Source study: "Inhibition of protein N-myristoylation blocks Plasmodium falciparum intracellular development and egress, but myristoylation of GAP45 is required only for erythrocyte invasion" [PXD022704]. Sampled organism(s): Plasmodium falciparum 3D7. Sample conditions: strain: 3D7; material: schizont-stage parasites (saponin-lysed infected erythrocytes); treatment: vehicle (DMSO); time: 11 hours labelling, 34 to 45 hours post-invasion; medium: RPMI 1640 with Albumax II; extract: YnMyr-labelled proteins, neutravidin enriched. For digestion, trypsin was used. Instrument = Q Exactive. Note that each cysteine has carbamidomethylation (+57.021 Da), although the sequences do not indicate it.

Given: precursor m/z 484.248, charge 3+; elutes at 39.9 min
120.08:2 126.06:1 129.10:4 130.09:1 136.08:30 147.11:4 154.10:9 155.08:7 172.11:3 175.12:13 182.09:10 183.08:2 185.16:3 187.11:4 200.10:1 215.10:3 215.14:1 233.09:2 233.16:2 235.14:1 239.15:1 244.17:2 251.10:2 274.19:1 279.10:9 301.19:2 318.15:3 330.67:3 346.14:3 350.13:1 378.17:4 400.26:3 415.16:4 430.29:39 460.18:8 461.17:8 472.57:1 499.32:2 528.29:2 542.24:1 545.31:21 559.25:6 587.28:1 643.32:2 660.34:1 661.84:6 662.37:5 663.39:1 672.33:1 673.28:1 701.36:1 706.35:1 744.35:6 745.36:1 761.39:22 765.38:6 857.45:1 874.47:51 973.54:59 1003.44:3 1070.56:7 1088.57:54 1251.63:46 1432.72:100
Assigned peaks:
175.12: y_1 +R
430.29: y_3 +VR
545.31: y_4 +D
660.34: y_5 +D
330.67: y_5++
761.39: y_6 +T
874.47: y_7 +L
973.54: y_8 +V
1088.57: y_9 +D
1251.63: y_10 +Y
661.84: y_11++ +A
200.10: b_2 +QA
643.32: y_5-NH3
857.45: y_7-NH3
1070.56: y_9-H2O
182.09: b_2-H2O
183.08: b_2-NH3
346.14: b_3-NH3
460.18: b_4-H2O
461.17: b_4-NH3
559.25: b_5-H2O
672.33: b_6-H2O
1003.44: b_9-H2O
172.11: a_2
187.11: internal DV-CO
215.10: internal DV
215.14: internal LT
251.10: internal YD-CO
279.10: internal YD
350.13: internal AYD
378.17: internal YDV
136.08: imm. Y
Peptide call: QAYDVLTDDVRR
Conf.: 99%
PTMs: none
Matched intensity: 70%
Bond coverage: 10 of 11
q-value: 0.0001
Stretches of unproven order: V10-R11